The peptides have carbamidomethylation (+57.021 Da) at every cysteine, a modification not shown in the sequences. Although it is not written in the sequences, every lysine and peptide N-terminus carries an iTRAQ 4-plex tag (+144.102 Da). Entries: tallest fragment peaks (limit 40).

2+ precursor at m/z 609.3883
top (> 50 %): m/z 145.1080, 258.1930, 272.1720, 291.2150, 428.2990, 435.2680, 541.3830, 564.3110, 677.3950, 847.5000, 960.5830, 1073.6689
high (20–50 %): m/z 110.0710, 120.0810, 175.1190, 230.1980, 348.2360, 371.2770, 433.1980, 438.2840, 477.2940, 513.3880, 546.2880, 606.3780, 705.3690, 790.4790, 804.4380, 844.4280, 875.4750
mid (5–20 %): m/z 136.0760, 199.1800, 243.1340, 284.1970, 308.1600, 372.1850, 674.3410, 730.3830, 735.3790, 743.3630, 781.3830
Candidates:
#1 ILGLIESGK: near certain
Modifications: only the fixed ones
Molecular formula: C50[13C]6H100N12[15N]2O15
Calculated monoisotopic mass: 1216.7635 Da
Share of listed intensity explained: 60%
Cleavages seen: 8 of 8
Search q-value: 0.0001
Order taken from the database: none
Fragment ions:
  145.11 tag ion
  230.20 a1
  243.13 internal IE
  258.19 b1
  284.20 internal LGL
  291.22 y1
  348.24 y2
  371.28 b2
  428.30 b3
  435.27 y3
  513.39 a4
  541.38 b4
  564.31 y4
  677.40 y5
  790.48 y6
  847.50 y7
  960.58 y8

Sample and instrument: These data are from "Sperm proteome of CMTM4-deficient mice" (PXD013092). The sample derives from Mus musculus. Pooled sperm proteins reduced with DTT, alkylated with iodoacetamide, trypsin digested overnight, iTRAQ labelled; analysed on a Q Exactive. Sample details: material: sperm; itraq mix: Cmtm4 knockout and wild type. Protein digestion was performed with trypsin. Instrument of acquisition: Q Exactive.